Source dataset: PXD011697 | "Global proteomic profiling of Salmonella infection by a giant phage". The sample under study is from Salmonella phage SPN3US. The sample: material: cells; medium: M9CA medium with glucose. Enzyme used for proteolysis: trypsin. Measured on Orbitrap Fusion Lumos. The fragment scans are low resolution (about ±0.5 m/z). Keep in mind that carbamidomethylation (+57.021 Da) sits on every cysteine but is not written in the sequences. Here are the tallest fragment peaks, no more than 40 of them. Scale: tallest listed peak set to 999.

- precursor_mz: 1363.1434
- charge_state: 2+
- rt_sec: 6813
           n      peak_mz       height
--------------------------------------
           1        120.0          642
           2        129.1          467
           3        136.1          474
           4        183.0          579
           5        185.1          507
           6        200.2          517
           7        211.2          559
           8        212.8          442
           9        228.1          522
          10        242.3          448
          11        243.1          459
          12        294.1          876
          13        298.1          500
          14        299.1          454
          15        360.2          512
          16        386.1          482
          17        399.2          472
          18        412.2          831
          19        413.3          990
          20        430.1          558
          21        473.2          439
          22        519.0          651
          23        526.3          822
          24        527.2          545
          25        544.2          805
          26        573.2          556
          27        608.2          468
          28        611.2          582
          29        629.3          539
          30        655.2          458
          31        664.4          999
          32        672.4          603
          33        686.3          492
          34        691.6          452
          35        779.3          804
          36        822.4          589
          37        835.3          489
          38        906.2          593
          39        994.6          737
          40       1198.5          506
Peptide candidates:
#1 QVSDLEYALCNSFGFGGTN(deam)GSLIFK, probable, 90%
Modified residues: deamidation on N19
Precursor error: -0.7 ppm
Explained intensity: 45%
Backbone bonds with an ion: 10 of 24
Observed mass: 2724.272 Da
Fragment ions: y2 (294.1), y6 (664.4), y7 (779.3), y10 (994.6), y12 (1198.5), b2 (228.1), b4 (430.1), b6 (672.4), b7 (835.3), b8 (906.2), y1-18 (129.1), b3-17 (298.1), b4-18 (412.2), b6-17 (655.2), a2 (200.2), immonium F (120.0), immonium Y (136.1)